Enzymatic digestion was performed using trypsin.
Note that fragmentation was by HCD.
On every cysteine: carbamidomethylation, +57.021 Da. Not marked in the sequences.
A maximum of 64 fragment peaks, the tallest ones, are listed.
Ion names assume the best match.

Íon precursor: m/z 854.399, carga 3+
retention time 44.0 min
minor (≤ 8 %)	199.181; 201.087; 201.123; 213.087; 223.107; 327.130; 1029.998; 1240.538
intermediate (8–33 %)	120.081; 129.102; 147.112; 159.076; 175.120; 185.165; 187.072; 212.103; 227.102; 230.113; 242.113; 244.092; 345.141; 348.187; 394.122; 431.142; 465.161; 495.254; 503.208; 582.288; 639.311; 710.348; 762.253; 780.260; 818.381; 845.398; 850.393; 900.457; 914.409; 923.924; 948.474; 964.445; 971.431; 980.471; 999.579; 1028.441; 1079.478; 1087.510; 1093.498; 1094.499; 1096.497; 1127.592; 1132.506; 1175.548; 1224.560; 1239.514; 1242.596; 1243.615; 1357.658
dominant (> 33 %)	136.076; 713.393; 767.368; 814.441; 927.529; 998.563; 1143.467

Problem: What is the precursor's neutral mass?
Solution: 2560.175 Da; that is (m/z − 1.00728) times 3.

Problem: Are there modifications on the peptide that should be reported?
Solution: Yes, record oxidation on M19.

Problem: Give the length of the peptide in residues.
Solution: It contains 28 residues.

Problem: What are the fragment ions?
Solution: 147.112: y1+; 348.187: y4+; 495.254: y5+; 582.288: y6+; 639.311: y7+; 710.348: y8+; 767.368: y9+; 914.409: y10+; 971.431: y11+; 1028.441: y12+; 1143.467: y13+; 850.393: y20++; 923.924: y21++; 980.471: y22++; 1029.998: y23++; 1087.510: y24++; 159.076: b2+; 503.208: b5+; 129.102: y1-H2O+; 964.445: y12-CH4SO+; 1079.478: y13-CH4SO+; 242.113: b3-H2O+; 845.398: b8-NH3+; 327.130: int TQD-H2O; 345.141: int TQD; 120.081: F immonium

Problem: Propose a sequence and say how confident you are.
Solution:
* ASTQDVLFKGGAGSVDGGM(+15.99)GAGSFGGSK, probable

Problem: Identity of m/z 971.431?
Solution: The ion observed at m/z 971.431 is y11+. It represents the last 11 residues (GMGAGSFGGSK), charge 1+.

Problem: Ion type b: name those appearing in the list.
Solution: b2 and b5.

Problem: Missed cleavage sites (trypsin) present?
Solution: 1, on the C-terminal side of K9.

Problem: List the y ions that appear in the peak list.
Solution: y1, y4, y5, y6, y7, y8, y9, y10, y11, y12, y13, y20, y21, y22, y23 and y24.